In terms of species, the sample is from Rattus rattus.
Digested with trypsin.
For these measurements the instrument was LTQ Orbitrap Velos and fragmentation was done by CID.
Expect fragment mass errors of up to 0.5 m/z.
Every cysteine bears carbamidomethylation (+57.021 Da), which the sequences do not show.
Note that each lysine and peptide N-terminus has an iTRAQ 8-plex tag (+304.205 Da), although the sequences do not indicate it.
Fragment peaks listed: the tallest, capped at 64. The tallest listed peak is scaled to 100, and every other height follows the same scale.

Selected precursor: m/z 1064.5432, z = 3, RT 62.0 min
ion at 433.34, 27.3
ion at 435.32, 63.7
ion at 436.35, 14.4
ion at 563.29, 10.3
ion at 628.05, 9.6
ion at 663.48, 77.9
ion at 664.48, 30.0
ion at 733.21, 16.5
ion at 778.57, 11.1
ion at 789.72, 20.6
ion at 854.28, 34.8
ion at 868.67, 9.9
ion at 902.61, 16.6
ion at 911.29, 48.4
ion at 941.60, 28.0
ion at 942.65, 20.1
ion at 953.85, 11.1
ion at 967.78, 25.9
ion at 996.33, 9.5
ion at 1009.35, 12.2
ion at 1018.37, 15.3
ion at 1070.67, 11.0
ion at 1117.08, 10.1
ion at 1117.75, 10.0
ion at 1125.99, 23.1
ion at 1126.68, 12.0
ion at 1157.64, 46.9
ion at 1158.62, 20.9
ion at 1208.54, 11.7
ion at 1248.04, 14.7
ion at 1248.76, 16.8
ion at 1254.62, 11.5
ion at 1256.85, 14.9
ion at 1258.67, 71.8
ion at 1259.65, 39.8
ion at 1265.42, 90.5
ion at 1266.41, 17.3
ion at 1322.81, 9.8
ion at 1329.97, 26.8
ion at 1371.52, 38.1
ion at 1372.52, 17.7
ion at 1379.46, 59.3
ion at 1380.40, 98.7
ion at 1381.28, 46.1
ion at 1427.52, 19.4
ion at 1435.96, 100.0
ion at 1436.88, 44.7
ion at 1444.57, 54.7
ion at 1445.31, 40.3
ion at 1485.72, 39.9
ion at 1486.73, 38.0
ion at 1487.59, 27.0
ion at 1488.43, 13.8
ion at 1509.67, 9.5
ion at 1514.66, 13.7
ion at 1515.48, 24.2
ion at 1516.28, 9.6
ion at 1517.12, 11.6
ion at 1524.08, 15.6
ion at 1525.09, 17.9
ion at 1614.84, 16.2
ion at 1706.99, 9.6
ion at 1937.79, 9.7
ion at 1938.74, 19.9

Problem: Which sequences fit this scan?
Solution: QTYGNTREPLLENLTSEYDLDLFR
Confidence: 0.99

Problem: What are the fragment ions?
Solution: 435.32 is y3 +LFR, 663.48 is y5 +LD, 778.57 is y6 +D, 1070.67 is y8 +EY, 1157.64 is y9 +S, 1258.67 is y10 +T, 1485.72 is y12 +NL, 1614.84 is y13 +E, 1248.04 is y21(2+), 1329.97 is y22(2+) +Y, 1380.40 is y23(2+) +T, 433.34 is b1 +Q, 563.29 is b7(2+), 1254.62 is b8 +E, 628.05 is b8(2+), 733.21 is b10(2+) +PL, 789.72 is b11(2+) +L, 1706.99 is b12 +E, 854.28 is b12(2+), 911.29 is b13(2+) +N, 967.78 is b14(2+) +L, 1018.37 is b15(2+) +T, 1125.99 is b17(2+) +SE, 1265.42 is b19(2+) +YD, 1379.46 is b21(2+) +LD, 1435.96 is b22(2+) +L, 1509.67 is b23(2+) +F, 941.60 is y7 or a6, 436.35 is y3+i, 664.48 is y5+i, 1158.62 is y9+i, 1259.65 is y10+i, 1486.73 is y12+i

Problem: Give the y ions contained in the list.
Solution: y3, y5, y6, y8, y9, y10, y12, y13, y21, y22 and y23.

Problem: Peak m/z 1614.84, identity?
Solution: m/z 1614.84 is identified as y13, representing the last 13 residues (ENLTSEYDLDLFR), charge 1+.

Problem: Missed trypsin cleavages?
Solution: 1 altogether: after R7.